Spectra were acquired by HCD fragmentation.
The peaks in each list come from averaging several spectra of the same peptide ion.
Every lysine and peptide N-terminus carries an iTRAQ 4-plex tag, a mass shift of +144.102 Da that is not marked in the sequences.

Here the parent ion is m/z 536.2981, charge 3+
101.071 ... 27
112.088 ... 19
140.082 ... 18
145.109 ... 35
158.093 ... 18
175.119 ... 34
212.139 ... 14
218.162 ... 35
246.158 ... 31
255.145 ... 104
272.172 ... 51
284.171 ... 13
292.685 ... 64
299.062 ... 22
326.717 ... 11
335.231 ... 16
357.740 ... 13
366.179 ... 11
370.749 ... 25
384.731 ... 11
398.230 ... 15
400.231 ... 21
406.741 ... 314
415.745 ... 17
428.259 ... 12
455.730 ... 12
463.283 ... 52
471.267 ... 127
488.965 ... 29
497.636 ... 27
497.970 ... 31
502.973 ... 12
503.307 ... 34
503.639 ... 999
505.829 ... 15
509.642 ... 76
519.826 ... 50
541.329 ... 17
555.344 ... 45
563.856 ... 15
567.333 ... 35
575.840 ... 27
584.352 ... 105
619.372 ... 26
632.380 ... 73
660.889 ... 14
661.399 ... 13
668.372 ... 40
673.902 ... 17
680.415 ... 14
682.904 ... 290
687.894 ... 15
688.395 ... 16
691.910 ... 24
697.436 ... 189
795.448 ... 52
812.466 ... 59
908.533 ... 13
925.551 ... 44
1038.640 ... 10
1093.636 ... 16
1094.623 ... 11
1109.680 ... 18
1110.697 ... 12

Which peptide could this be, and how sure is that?
TIS[Phospho]RIDLLAQPR, probability 98%

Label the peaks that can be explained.
immonium Q (101.071); immonium R-NH3 (112.088); intact tag (145.109); y1-NH3 (158.093); y1 (175.119); a1 (218.162); b1 (246.158); y2-NH3 (255.145); y2 (272.172); y5-NH3++ (284.171); y5++ (292.685); y3 (400.231); y7++ (406.741); b3-H3PO4 (428.259); b6++ (455.730); y8++ (463.283); y4 (471.267); prec-H3PO4+++ (503.639); b8-H3PO4++ (519.826); y9++ (541.329); b9-H3PO4++ (555.344); y5-NH3 (567.333); y10-H3PO4++ (575.840); y5 (584.352); b10-H3PO4++ (619.372); y11-H3PO4++ (632.380); b10++ (668.372); y6-NH3 (680.415); y6 (697.436); y7 (812.466); y8-NH3 (908.533); y8 (925.551); b8-H3PO4 (1038.640); b9-H3PO4 (1109.680); b9-H3PO4 iso1 (1110.697)

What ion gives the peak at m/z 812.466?
m/z: 812.466 | Ion: y7 | Description: the last 7 residues (DLLAQPR), charge 1+

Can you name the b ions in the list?
b1, b6 and b10.

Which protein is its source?
Centrosomal protein of 170 kDa (Cep170, Q6A065), residues 1133 to 1144.

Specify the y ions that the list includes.
y1, y2, y3, y4, y5, y6, y7, y8 and y9.